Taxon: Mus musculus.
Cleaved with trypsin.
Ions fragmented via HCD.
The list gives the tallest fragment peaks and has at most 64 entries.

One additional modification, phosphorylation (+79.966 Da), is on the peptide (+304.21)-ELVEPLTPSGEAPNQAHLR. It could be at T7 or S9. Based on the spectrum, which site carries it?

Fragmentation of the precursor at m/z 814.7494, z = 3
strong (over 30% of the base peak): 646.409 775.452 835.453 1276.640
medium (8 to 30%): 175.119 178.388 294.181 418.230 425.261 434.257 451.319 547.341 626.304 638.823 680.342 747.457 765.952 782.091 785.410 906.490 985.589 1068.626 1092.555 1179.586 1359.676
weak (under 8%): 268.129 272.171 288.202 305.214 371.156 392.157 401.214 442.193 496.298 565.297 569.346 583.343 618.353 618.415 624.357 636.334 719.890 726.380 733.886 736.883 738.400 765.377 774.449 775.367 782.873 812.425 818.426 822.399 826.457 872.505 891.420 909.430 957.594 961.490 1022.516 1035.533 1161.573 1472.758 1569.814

On the basis of y12++ at 638.823, y11 at 1179.586 and y12 at 1276.640, the site that fits is T7, not S9. Result: site T7, (+304.21)-ELVEPLT(+79.97)PSGEAPNQAHLR.

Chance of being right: 0.99
Labelled peaks:
775.452: b4
835.453: y7
646.409: b3
1276.640: y12
906.490: y8
1092.555: y10
547.341: b2
1179.586: y11
1068.626: b7-H3PO4
680.342: y13-H3PO4++
782.091: p-H3PO4+++
638.823: y12++
1359.676: y13-H3PO4
434.257: b1
785.410: y15-H3PO4++
985.589: b6
418.230: y7++
175.119: y1
747.457: a4
425.261: y3
1569.814: y15-H3PO4
1161.573: y11-H2O
1035.533: y9
872.505: b5
392.157: internal PLT(+79.97)
371.156: internal PSGE
1472.758: y14-H3PO4
496.298: y4
818.426: y7-NH3
738.400: y6
957.594: a6
624.357: y5
442.193: internal PSGEA
288.202: y2
305.214: intact tag
736.883: y14-H3PO4++
618.415: a3